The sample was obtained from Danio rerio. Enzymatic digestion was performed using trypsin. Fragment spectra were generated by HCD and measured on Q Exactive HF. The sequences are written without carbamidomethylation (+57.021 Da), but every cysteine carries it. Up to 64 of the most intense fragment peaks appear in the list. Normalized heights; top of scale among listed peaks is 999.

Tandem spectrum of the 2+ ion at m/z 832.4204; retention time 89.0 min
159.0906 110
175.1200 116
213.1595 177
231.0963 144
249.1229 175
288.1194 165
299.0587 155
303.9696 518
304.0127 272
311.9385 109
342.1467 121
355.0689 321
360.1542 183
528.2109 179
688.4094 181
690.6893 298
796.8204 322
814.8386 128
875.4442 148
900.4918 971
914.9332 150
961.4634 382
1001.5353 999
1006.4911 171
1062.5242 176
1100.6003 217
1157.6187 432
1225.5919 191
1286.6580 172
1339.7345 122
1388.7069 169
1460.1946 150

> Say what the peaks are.
175.1200 y1 | 688.4094 y5 | 900.4918 y7 | 1001.5353 y8 | 1100.6003 y9 | 1157.6187 y10 | 1286.6580 y11 | 360.1542 b3-H2O | 249.1229 a2 | 231.0963 TE internal | 288.1194 TEG internal | 159.0906 W immonium

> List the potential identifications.
EFTEGVTPDWIITR (99%)

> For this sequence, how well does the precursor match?
Since the calculated m/z is 832.4199, the error works out to +0.5 ppm.

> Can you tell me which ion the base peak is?
The ion y8 gives the peak at m/z 1001.5353; it corresponds to the last 8 residues (TPDWIITR), charge 1+.